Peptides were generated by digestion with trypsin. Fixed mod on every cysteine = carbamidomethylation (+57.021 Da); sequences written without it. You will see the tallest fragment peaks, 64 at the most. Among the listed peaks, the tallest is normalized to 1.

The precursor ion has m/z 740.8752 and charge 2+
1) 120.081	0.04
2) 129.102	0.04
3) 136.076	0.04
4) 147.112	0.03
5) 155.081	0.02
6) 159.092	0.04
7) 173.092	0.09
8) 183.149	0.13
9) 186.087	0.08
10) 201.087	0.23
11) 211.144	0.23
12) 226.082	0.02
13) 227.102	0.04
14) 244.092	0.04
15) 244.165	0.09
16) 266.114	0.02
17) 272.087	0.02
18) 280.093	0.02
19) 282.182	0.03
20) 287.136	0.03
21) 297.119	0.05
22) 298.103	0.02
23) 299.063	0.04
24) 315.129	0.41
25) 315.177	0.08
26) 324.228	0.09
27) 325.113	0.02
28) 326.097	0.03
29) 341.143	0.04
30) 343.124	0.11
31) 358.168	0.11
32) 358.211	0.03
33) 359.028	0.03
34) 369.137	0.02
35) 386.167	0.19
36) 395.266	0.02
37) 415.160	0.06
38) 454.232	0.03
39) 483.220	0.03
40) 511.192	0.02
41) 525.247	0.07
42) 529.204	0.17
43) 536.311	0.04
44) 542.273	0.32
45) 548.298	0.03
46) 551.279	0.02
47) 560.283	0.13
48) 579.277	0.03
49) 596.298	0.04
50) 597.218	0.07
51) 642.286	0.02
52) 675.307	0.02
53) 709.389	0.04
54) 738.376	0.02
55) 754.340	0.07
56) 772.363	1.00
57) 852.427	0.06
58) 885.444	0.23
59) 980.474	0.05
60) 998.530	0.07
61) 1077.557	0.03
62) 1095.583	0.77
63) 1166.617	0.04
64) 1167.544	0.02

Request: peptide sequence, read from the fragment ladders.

The uncharged mass of the precursor at m/z 740.8752 (2+) is 1479.736 Da.

y ladder from the C-terminus, baseline water + proton = 19.018:
y1 147.112: +128.094 = K
y2 244.165: +97.053 = P
y3 358.211: +114.046 = N
y? 560.283: +202.072 = possibly A + M, or D + S (order not shown)
y? 675.307: +115.024 = D
y? 772.363: +97.056 = P
y? 885.444: +113.081 = L/I
y? 998.530: +113.086 = L/I
y? 1095.583: +97.053 = P
y? 1166.617: +71.034 = A
Subtract the last y ion from the whole peptide (MH+): 314.13 = possibly Q + W (order not shown)

The b series goes from the N-terminus, and its starting value is a proton (1.007):
b2 201.087: +200.080 = possibly A + E (order not shown)
b3 315.129: +114.042 = N
b4 386.167: +71.038 = A
b5 483.220: +97.053 = P
b6 596.298: +113.078 = L/I
b7 709.389: +113.091 = L/I

These singly charged ions give only part of the sequence: [200.080 Da]NAPLLPD[202.072 Da]NPK. L is written for L/I.

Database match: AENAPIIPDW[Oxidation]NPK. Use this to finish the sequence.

AE weighs 200.080, for the gap of 200.080.
W[Oxidation] weighs 202.074, for the gap of 202.072.
Peptide mass: 1479.736 Da (calculated).

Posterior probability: 90%
Ions assigned: y1-H2O (129.102), y1 (147.112), imm. W (159.092), a2 (173.092), internal-PI-CO (183.149), internal-NA (186.087), b2 (201.087), internal-PI (211.144), internal-EN-H2O (226.082), internal-EN (244.092), y2 (244.165), internal-API (282.182), a3 (287.136), b3-H2O (297.119), b3-NH3 (298.103), b3 (315.129), internal-PII (324.228), y3 (358.211), b4-NH3 (369.137), b4 (386.167), internal-APII (395.266), internal-PDW[Oxidation] (415.160), b5 (483.220), internal-PDW[Oxidation]N (529.204), internal-PIIPD (536.311), y4-H2O (542.273), y9++ (548.298), y4 (560.283), b6-NH3 (579.277), b6 (596.298), y5 (675.307), b7 (709.389), y6 (772.363), y7 (885.444), y8 (998.530), y9 (1095.583), y10 (1166.617)